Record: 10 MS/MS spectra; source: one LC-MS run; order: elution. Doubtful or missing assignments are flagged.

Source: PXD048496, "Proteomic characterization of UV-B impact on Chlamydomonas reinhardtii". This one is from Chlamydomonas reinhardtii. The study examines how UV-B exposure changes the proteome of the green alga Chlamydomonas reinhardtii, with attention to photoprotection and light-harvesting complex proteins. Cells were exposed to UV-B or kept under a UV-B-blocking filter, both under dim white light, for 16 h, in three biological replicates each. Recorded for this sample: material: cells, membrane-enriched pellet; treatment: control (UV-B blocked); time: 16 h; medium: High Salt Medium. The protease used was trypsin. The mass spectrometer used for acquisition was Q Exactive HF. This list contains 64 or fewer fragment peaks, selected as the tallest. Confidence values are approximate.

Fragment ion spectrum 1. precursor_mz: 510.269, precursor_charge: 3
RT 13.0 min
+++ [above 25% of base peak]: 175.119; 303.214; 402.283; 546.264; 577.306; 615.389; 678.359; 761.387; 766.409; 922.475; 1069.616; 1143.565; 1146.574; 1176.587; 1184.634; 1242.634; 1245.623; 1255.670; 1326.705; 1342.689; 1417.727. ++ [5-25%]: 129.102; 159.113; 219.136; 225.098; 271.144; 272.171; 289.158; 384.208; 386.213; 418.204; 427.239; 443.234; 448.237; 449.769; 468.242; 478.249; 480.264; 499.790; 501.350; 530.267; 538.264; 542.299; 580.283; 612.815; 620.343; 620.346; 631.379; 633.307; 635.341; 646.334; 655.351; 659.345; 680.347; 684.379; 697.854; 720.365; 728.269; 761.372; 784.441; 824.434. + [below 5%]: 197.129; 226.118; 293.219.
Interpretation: VSPVSHGVC(+47.98)NVVKR 85%
Assigned peaks: a2 = 159.113; y1 = 175.119; y2 = 303.214; y3 = 402.283; y12 3+ = 448.237; y4 = 501.350; y9 2+ = 530.267; internal PVSHGV = 577.306; y5 = 615.389; b7-H2O = 646.334; y8 = 922.475; y10 = 1146.574; y11 = 1245.623; y12 = 1342.689

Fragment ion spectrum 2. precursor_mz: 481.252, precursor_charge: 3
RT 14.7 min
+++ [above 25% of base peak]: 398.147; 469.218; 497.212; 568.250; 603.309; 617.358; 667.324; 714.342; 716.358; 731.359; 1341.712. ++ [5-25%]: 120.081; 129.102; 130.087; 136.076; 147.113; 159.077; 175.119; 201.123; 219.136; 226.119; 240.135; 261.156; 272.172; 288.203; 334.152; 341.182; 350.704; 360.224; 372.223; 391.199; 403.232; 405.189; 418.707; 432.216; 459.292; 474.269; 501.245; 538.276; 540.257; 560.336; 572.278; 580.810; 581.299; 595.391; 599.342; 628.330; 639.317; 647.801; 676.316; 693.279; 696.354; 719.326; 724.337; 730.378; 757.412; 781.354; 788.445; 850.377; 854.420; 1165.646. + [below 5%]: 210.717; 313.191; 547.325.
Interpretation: YD(-18.01)HVAVGTGTVVNK 85%
Assigned peaks: y1-H2O = 129.102; y1-NH3 = 130.087; immonium Y = 136.076; y1 = 147.113; y2 = 261.156; internal D(-18.01)HV = 334.152; y7-H2O 2+ = 350.704; y3 = 360.224; b3 = 398.147; internal D(-18.01)HVA = 405.189; y4 = 459.292; a4 = 469.218; b4 = 497.212; a5 = 540.257; y5 = 560.336; b5 = 568.250; y6-H2O = 599.342; y6 = 617.358; b13-H2O 2+ = 639.317; b6 = 667.324; b7 = 724.337; y8-H2O = 757.412

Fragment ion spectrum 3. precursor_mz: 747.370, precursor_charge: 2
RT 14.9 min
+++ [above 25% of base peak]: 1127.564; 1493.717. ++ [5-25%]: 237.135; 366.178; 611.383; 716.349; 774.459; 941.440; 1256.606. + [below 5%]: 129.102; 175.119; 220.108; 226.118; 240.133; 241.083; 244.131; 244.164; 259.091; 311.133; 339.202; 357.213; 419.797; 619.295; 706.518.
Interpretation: VHEPGEVAEADLAR as its M+1 isotope 45%
Assigned peaks: y1 = 175.119; b2 = 237.135; b3 = 366.178; y11 = 1127.564; y12 = 1256.606

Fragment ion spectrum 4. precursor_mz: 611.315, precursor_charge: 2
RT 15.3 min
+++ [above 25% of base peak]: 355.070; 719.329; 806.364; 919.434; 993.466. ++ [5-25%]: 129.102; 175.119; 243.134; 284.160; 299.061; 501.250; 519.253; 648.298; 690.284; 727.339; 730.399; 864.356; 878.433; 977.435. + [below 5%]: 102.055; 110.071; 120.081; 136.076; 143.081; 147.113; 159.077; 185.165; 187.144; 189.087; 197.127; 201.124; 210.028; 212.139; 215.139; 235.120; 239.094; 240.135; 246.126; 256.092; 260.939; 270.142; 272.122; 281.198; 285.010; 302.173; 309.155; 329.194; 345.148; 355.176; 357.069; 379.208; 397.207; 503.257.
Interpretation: STLLSAEEQSR as its M+1 isotope 90%
Assigned peaks: immonium E = 102.055; internal SA = 159.077; y1 = 175.119; internal TL-CO = 187.144; b2 = 189.087; internal TL-H2O = 197.127; internal LS = 201.124; internal TL = 215.139; b3-H2O = 284.160; b3 = 302.173; y4-H2O = 501.250; y4 = 519.253; y5 = 648.298; y6 = 719.329; y7 = 806.364; y8 = 919.434

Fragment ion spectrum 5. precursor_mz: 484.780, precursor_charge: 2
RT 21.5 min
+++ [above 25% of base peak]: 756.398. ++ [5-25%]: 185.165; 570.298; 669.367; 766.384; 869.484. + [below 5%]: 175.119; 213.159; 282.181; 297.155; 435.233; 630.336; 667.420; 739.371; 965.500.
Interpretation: VLSVGD(-18.01)GIAR 85%
Assigned peaks: y1 = 175.119; a2 = 185.165; b2 = 213.159; b3-H2O = 282.181; y6 = 570.298; y7 = 669.367; y8-NH3 = 739.371; y8 = 756.398; y9 = 869.484

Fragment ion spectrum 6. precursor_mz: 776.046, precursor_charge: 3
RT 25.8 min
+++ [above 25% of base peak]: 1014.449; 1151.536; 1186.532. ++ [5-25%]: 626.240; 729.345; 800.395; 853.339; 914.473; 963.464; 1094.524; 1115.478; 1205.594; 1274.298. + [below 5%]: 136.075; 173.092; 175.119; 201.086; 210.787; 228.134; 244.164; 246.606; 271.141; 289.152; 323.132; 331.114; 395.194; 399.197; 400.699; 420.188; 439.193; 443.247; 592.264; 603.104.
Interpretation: NNKGSVEAIVQATPD(-18.01)EVSSENR 30%; or NNKGSVEAIVQATPDE(-18.01)VSSENR 5%
These differ only in where the modification sits.
Assigned peaks for the leading candidate: internal AT = 173.092; y1 = 175.119; internal EA = 201.086; internal VQ = 228.134; b8 2+ = 400.699; y5 = 592.264; b7 = 729.345; b8 = 800.395; y9 = 1014.449; y10 = 1115.478; y11 = 1186.532

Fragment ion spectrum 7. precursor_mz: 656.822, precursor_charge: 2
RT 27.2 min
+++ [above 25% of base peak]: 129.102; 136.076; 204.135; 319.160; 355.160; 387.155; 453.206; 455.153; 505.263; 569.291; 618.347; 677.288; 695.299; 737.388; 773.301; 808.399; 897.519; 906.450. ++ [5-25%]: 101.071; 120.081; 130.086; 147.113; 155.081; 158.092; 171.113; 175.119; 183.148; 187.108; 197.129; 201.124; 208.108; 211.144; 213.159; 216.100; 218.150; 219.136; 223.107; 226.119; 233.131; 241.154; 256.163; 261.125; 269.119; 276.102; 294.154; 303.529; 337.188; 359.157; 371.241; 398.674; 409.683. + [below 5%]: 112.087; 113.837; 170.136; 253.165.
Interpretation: (+27.99)-IVDDSHISVDGK 90%
Assigned peaks: y1-H2O = 129.102; y1-NH3 = 130.086; y1 = 147.113; y2-NH3 = 187.108; internal IS = 201.124; y2 = 204.135; a2 = 213.159; b2 = 241.154; y3 = 319.160; internal SVDG = 359.157; b4-H2O = 453.206; internal DDSH = 455.153; y5 = 505.263; y6 = 618.347; b6-H2O = 677.288; b6 = 695.299; y7-H2O = 737.388

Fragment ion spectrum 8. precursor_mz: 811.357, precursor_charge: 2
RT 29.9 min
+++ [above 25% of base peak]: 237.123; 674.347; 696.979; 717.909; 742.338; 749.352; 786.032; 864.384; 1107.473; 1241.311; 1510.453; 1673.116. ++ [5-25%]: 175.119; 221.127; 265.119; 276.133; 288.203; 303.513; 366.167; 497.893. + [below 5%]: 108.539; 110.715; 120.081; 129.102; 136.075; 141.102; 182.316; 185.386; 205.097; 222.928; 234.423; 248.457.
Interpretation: TYTFQDDATC(+57.02)ELR as its M+2 isotope 99%
Assigned peaks: immonium F = 120.081; immonium Y = 136.075; y1 = 175.119; a2 = 237.123; b2 = 265.119; y2 = 288.203; b3 = 366.167; y6 = 749.352; y7 = 864.384; y9 = 1107.473

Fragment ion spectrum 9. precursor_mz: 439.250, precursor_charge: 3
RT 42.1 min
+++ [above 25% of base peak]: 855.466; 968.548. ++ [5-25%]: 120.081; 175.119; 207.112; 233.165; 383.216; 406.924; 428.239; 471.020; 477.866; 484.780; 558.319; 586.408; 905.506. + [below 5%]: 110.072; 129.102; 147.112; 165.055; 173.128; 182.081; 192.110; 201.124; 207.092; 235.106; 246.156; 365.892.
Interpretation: ISFID(-18.01)GDKGILR 20%; or ISFIDGD(-18.01)KGILR 20%
These differ only in where the modification sits.
Assigned peaks for the leading candidate: immonium F = 120.081; a2 = 173.128; y1 = 175.119; b2 = 201.124; internal SF-CO = 207.112; internal SF = 235.106; y8 2+ = 428.239; y9 2+ = 484.780; y10 2+ = 558.319; y5 = 586.408; y8 = 855.466; y9 = 968.548

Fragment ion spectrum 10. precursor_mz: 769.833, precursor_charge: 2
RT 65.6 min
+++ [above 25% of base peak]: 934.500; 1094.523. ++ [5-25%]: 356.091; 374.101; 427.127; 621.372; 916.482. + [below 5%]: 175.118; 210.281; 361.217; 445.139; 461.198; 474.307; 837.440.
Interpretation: C(+39.99)ETAC(+57.02)PTDFLSVR 70%
Assigned peaks: y1 = 175.118; b3-H2O = 356.091; y3 = 361.217; b3 = 374.101; b4-H2O = 427.127; b4 = 445.139; y4 = 474.307; y5 = 621.372; y7 = 837.440; y8-H2O = 916.482; y8 = 934.500; y9 = 1094.523